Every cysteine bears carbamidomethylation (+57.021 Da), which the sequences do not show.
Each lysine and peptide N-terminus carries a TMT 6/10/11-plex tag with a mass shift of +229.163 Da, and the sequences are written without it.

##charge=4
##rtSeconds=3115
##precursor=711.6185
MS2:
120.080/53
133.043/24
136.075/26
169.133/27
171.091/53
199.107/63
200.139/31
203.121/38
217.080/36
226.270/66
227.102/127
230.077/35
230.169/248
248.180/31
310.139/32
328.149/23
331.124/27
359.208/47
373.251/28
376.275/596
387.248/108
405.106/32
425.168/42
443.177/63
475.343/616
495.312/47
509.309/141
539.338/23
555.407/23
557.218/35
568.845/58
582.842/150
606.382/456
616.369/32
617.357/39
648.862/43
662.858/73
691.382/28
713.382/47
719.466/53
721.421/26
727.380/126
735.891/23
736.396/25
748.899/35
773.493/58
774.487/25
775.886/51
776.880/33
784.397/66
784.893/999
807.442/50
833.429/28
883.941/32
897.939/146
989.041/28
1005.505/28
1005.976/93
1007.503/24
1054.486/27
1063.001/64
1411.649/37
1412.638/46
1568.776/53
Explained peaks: y1 at 376.28; y2 at 475.34; y3 at 606.38; y4 at 719.47; b1 at 359.21; b3 at 773.49; b3^2+ at 387.25; b5^2+ at 509.31; b6^2+ at 582.84; b7^2+ at 662.86; b8^2+ at 727.38; b9 at 1568.78; b9^2+ at 784.89; b11^2+ at 897.94; b13^2+ at 1005.98; b14^2+ at 1063.00; b9-H2O^2+ at 775.89; b14-NH3^2+ at 1054.49; internal PE-CO at 199.11; internal TD at 217.08; internal PE at 227.10; internal DN at 230.08; internal PET-H2O at 310.14; internal PET at 328.15; internal TDN at 331.12; internal CED at 405.11; internal DPET at 443.18; internal PETDN at 557.22; imm. F at 120.08; imm. C(cam) at 133.04; cleaved tag at 230.17
Candidate: EGKPFFCEDPETDNLMVK
Estimated confidence: very strong, 99%
Modified residues: only the fixed ones; Molecular formula: C118[13C]12H202N25[15N]3O38S2; Intensity explained: 80%; Cleavages seen: 13 of 17; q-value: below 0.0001; Precursor neutral mass: 2842.445 Da

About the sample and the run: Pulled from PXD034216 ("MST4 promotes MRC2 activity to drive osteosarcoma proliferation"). The sample material stems from Homo sapiens. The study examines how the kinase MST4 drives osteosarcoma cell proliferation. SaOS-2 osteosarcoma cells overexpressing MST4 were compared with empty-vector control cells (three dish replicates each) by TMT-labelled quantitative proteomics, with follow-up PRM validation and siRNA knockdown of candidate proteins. The sample: strain: SaOS-2; material: osteosarcoma cells; tmt mix: MST4 overexpression and empty vector control, three replicates each. The digesting enzyme was trypsin. Acquired on Orbitrap Fusion with HCD.